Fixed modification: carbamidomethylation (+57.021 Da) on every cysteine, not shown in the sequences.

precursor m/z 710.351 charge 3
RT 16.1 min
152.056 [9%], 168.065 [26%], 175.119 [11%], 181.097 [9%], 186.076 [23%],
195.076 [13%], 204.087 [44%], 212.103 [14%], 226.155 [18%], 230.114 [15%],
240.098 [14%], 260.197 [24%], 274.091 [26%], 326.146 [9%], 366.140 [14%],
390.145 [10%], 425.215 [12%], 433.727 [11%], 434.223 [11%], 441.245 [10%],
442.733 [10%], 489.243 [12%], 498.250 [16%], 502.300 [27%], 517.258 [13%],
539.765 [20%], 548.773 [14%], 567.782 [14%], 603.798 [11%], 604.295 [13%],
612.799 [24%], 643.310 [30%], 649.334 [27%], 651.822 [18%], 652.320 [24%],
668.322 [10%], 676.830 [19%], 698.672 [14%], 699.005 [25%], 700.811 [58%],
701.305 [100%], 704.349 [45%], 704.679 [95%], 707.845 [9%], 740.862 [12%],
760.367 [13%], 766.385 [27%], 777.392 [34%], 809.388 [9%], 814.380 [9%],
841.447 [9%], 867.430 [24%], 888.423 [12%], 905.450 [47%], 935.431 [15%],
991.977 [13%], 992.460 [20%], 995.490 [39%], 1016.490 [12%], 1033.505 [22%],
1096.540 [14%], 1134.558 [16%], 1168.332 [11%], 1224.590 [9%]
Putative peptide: KPTGGPGGGGTQTQQQM[Oxidation]NQLK
Probability: 99%
Other possibilities: none close
Modifications: oxidation on M17; Elemental formula: C86H145N29O32S; Share of listed intensity explained: 62%; Bonds covered: 12 of 20; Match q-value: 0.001; Cleavage: one end was not made by the enzyme
Marked peaks: parent-NH3^3 = 704.679, y7 = 905.450, parent-H2O^3 = 704.349, b12 = 995.490, y6 = 777.392, y5 = 649.334, y4 = 502.300, b10 = 766.385, b14^2 = 612.799, y2 = 260.197, b11 = 867.430, y8 = 1033.505, y20-NH3^2 = 992.460, b13-H2O^2 = 539.765, b15^2 = 676.830, b2 = 226.155, b12^2 = 498.250, y9 = 1134.558, b19^2 = 935.431, int(TQ) = 230.114, int(GGP) = 212.103, b13^2 = 548.773, y9^2 = 567.782, b13 = 1096.540, b14-NH3^2 = 604.295, y8^2 = 517.258, y6-NH3 = 760.367, b20^2 = 991.977, y7-NH3 = 888.423, b16^2 = 740.862, b11-H2O^2 = 425.215, b12-H2O^2 = 489.243, y8-NH3 = 1016.490, b14-H2O^2 = 603.798, b11^2 = 434.223, b5 = 441.245, int(QM[Oxidation]N) = 390.145, b15-NH3^2 = 668.322, y7-CH4SO = 841.447, int(PGGGG) = 326.146, b17^2 = 814.380, b14 = 1224.590

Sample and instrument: Protease used: trypsin. Fragmentation was done with HCD.